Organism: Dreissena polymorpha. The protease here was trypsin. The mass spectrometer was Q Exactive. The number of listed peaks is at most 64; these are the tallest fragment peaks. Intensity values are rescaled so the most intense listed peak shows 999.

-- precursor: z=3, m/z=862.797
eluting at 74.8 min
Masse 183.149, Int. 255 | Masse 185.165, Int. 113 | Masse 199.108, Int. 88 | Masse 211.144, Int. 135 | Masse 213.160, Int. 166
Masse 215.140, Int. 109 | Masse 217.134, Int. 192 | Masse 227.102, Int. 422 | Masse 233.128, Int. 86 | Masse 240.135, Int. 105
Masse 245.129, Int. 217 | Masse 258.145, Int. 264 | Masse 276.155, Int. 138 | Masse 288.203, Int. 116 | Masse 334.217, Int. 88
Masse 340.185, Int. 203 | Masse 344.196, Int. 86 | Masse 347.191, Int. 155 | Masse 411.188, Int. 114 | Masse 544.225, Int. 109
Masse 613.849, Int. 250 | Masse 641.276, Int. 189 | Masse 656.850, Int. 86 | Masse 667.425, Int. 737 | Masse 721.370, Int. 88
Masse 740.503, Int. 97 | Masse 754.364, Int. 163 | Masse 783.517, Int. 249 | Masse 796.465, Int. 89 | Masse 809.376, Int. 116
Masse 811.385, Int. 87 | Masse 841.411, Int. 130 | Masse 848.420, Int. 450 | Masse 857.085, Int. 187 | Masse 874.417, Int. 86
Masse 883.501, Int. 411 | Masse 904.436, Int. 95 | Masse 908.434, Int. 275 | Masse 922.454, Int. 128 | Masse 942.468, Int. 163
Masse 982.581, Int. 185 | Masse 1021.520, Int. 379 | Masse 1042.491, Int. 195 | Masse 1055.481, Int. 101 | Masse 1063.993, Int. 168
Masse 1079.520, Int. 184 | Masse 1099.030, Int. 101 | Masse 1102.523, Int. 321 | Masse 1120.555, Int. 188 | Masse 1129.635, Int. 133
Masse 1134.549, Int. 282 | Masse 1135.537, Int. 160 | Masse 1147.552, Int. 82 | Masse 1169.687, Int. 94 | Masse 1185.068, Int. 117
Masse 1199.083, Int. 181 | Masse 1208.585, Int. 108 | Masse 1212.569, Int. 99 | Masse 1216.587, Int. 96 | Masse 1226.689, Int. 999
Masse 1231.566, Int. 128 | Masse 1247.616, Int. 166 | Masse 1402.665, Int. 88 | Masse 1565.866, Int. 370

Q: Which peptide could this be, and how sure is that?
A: {"LPPSETEPAVPEIPFVSEPPKGLR": "99%"}

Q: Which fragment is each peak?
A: 183.15: a2, 211.14: b2, 288.20: y2, 334.22: y6++, 340.19: int(PEI), 344.20: int(PFV), 411.19: int(PPSE), 544.23: int(PSETE), 613.85: y11++, 641.28: int(PPSETE), 667.43: y6, 754.36: b7, 796.47: y7, 883.50: y8, 904.44: b9-H2O, 922.45: b9, 1021.52: b10, 1129.64: y10, 1226.69: y11, 1247.62: b12, 1565.87: y14

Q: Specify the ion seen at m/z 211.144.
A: Peak m/z 211.144 -> b2: the first 2 residues (LP), charge 1+.

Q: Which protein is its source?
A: Pyruvate carboxylase (DPMN_097245, A0A9D4LCL5), residues 539 to 562.

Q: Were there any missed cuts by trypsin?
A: 1, namely after K21.

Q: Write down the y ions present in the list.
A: y2, y6, y7, y8, y10, y11 and y14.